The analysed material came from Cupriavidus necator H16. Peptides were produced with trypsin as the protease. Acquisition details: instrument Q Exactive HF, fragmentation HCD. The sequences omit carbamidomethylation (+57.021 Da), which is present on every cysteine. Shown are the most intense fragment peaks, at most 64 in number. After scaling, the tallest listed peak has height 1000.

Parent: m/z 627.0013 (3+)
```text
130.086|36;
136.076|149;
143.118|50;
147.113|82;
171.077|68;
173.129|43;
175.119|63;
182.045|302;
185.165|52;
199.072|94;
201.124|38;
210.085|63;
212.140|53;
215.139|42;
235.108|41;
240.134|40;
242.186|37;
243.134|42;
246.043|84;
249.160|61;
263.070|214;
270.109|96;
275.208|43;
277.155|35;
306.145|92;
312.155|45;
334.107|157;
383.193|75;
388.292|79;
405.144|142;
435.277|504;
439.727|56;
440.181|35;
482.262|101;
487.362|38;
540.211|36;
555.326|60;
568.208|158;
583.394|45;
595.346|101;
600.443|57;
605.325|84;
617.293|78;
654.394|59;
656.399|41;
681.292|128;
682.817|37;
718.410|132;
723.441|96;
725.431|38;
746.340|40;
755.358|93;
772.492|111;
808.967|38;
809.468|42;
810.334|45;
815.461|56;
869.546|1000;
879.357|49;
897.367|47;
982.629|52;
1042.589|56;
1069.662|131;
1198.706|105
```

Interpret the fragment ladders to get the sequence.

The neutral mass is 1877.982 Da for the 3+ precursor at m/z 627.0013.

y ladder from the C-terminus, baseline water + proton = 19.018:
y1 147.113: +128.095 = K
y2 275.208: +128.095 = K
y3 388.292: +113.084 = L/I
y4 487.362: +99.070 = V
y5 600.443: +113.081 = L/I
y7 772.492: +172.049 = a gap that fits D + G (order open)
y8 869.546: +97.054 = P
y9 982.629: +113.083 = L/I
y10 1069.662: +87.033 = S
y11 1198.706: +129.044 = E
From the final y ion to the full peptide (MH+): 680.28 = a stretch that the mass alone does not identify

b series (read from the N-terminus; start 1.007, a proton):
b2 263.070: +262.063 = a gap that fits D + M(+15.99), or M + M (order open)
b3 334.107: +71.037 = A
b4 405.144: +71.037 = A
b5 568.208: +163.064 = Y
b6 681.292: +113.084 = L/I
b7 810.334: +129.042 = E
b8 897.367: +87.033 = S

What the steps support is {262.063}AAYLESLP{172.049}LVLKK; they leave the rest open. L is written for L/I.

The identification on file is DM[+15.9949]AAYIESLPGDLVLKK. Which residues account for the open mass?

The gap of 262.063 is DM[+15.9949], calculated 262.062.
The gap of 172.049 is GD, calculated 172.048.
Calculated mass 1877.981 Da; observed 1877.982 Da.

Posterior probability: 99%
Marked peaks: 130.086 y1-NH3, 136.076 imm. Y, 147.113 y1, 173.129 internal SL-CO, 199.072 b2-CH4SO, 201.124 internal SL, 215.139 internal IE-CO, 235.108 internal AY, 242.186 internal LK, 243.134 internal IE, 249.160 internal YI-CO, 263.070 b2, 270.109 b3-CH4SO, 275.208 y2, 277.155 internal YI, 306.145 internal AAY, 334.107 b3, 383.193 internal LPGD, 388.292 y3, 405.144 b4, 435.277 y8^2, 482.262 internal PGDLV, 487.362 y4, 540.211 a5, 568.208 b5, 595.346 internal PGDLVL, 600.443 y5, 617.293 b6-CH4SO, 656.399 y12^2, 681.292 b6, 746.340 b7-CH4SO, 772.492 y7, 808.967 y15^2, 809.468 y15^2 13C, 810.334 b7, 869.546 y8, 879.357 b8-H2O, 897.367 b8, 982.629 y9, 1069.662 y10, 1198.706 y11